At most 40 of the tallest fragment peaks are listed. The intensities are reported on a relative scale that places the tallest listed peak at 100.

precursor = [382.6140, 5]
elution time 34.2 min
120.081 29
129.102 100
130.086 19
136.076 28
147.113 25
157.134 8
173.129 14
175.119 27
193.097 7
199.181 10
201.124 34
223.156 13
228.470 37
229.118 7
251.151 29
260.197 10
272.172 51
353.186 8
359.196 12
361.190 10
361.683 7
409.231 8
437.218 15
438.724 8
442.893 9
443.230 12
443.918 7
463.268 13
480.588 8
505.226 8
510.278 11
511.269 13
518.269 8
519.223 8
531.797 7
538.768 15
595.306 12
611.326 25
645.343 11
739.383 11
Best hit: LKDILHLAEHQTTHPR - 99%
Precursor error: +0.3 ppm
Share of listed intensity explained: 31%
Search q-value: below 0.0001
Taxon: Homo sapiens
Measured neutral mass: 1908.034 Da
Stretches of unproven order: L1-I4, A8-E9
Peak labels:
- y1, 175.119
- y2, 272.172
- y6-H2O^2, 361.190
- y6-NH3^2, 361.683
- y3, 409.231
- y7^2, 438.724
- y11^3, 442.893
- y11^3 13C, 443.230
- y12^3, 480.588
- y4, 510.278
- y9^2, 538.768
- y10^2, 595.306
- y5, 611.326
- y6, 739.383

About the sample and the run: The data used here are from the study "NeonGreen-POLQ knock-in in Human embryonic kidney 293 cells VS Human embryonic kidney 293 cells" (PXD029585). The specimen is from Homo sapiens. For digestion, trypsin was used. MS/MS on Orbitrap Exploris 480, fragmentation by HCD.